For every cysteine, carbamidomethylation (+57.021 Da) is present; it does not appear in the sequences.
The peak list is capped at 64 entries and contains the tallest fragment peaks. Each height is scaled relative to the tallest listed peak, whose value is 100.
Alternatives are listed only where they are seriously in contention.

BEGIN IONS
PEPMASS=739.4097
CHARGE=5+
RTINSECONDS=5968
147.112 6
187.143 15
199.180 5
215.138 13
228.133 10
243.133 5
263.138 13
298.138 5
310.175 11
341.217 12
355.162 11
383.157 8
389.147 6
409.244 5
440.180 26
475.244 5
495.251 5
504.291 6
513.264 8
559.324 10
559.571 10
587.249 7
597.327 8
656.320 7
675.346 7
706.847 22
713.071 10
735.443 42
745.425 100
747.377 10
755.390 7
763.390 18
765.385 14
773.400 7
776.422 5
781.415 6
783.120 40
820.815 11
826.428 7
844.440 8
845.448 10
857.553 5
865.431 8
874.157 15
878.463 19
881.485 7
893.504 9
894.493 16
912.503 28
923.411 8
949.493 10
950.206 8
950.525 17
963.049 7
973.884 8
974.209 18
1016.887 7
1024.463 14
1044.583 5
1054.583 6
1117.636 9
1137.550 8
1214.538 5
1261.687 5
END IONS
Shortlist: {"ASGTTLLEALDCILPPTRPTDKPLRLPLQDVYK picked at isotope +1": "90%"}
Formula: C165H275N43O50S | Precursor neutral mass: 3692.012 Da (M+1 peak) | Order not fixed by the main ion series: A1-L6, P16-D21, K22-D30
Fragment assignments: y1 = 147.112 | y2 = 310.175 | y3 = 409.244 | y12++ = 735.443 | y18+++ = 713.071 | y19++ = 1117.636 | y19+++ = 745.425 | y20+++ = 783.120 | y21+++ = 820.815 | y22+++ = 874.157 | y23+++ = 912.503 | y26+++ = 1016.887 | y27+++ = 1054.583 | b8 = 773.400 | b9 = 844.440 | b6-H2O = 513.264 | b8-H2O = 755.390 | b9-H2O = 826.428 | TL-CO internal = 187.143 | TL internal = 215.138 | LE internal = 243.133 | VY internal = 263.138 | LDC internal = 389.147 | b9 isotope = 845.448

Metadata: The specimen is from Homo sapiens. Conditions of this sample: strain: NB4; material: cells; medium: RPMI-1640; method: label-free nanoLC-MS/MS, Q Exactive, Top10 HCD. The fragments were produced by HCD.